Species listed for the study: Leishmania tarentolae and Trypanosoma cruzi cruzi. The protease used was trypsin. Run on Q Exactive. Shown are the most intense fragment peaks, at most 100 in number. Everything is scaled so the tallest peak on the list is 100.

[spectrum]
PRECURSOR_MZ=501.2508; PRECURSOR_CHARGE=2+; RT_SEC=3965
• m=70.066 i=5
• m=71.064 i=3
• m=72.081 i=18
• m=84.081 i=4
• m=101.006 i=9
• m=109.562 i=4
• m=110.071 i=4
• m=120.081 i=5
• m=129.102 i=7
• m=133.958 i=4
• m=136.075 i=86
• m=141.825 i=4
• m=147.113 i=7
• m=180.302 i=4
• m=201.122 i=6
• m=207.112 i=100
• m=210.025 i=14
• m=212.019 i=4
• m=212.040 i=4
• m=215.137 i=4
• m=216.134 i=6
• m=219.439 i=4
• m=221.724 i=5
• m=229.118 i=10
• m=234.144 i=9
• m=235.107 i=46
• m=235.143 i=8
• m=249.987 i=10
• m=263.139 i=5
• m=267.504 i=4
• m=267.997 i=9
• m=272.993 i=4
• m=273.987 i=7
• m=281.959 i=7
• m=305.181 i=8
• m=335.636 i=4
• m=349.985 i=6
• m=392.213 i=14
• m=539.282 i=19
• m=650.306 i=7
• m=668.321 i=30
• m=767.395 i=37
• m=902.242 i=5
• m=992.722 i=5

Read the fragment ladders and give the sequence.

For the precursor at m/z 501.2508 in charge state 2+, the neutral mass is 1000.487 Da.

y ladder (C-terminus first), start = water + proton (19.018):
y1 147.113: +128.095 = K
y2 234.144: +87.031 = S
y3 305.181: +71.037 = A
y4 392.213: +87.032 = S
y5 539.282: +147.069 = F
y6 668.321: +129.039 = E
y7 767.395: +99.074 = V
Remainder from the last y ion to MH+: 234.10 = a gap, perhaps A + Y, or F + S, or H + P

Putting the steps together: <234.10>VEFSASK. This is not a full sequence.

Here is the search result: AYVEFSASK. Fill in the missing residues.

- AY: calculated 234.100, observed 234.10
The peptide's calculated mass is 1000.487 Da.

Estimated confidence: 99%
Peaks accounted for: 147.113 (y1 +K), 234.144 (y2 +S), 305.181 (y3 +A), 392.213 (y4 +S), 539.282 (y5 +F), 668.321 (y6 +E), 767.395 (y7 +V), 235.107 (b2 +AY), 129.102 (y1-H2O), 216.134 (y2-H2O), 207.112 (a2), 201.122 (internal VE-CO), 229.118 (internal VE), 235.143 (internal YV-CO), 263.139 (internal YV), 72.081 (imm(V)), 84.081 (imm(K-NH3)), 120.081 (imm(F)), 136.075 (imm(Y))